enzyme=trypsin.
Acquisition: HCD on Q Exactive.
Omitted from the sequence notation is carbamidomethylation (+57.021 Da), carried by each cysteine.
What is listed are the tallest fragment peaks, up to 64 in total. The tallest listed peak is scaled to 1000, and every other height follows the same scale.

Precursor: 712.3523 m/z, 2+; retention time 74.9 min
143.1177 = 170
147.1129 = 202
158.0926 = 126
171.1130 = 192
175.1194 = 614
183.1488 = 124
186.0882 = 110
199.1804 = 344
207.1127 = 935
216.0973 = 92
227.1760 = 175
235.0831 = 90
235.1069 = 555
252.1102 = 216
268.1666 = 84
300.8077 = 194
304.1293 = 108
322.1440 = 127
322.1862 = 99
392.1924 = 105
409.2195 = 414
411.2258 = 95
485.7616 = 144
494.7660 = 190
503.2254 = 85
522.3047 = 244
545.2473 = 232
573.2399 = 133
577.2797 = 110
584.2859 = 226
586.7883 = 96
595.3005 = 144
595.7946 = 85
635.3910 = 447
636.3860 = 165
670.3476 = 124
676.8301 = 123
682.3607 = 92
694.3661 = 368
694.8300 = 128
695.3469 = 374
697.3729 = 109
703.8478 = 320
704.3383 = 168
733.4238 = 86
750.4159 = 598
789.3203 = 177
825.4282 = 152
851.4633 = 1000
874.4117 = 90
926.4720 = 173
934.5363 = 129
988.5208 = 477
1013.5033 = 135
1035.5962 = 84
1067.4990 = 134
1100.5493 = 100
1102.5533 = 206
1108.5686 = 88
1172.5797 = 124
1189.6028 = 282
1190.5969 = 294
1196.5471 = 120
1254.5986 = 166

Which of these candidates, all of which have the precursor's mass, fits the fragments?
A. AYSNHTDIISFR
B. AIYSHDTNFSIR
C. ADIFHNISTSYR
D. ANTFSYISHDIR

AYSNHTDIISFR, candidate A.

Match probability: 0.99
Assignments: 175.1194 y(1), 322.1862 y(2), 409.2195 y(3), 522.3047 y(4), 635.3910 y(5), 750.4159 y(6), 851.4633 y(7), 988.5208 y(8), 494.7660 y(8)++, 1102.5533 y(9), 1189.6028 y(10), 595.3005 y(10)++, 676.8301 y(11)++, 235.1069 b(2), 322.1440 b(3), 573.2399 b(5), 789.3203 b(7), 158.0926 y(1)-NH3, 392.1924 y(3)-NH3, 485.7616 y(8)-H2O++, 1172.5797 y(10)-NH3, 586.7883 y(10)-NH3++, 304.1293 b(3)-H2O, 207.1127 a(2), 545.2473 a(5), 703.8478 precursor-NH3++, 199.1804 II-CO internal, 227.1760 II internal, 252.1102 NH internal, 1190.5969 y(10) iso1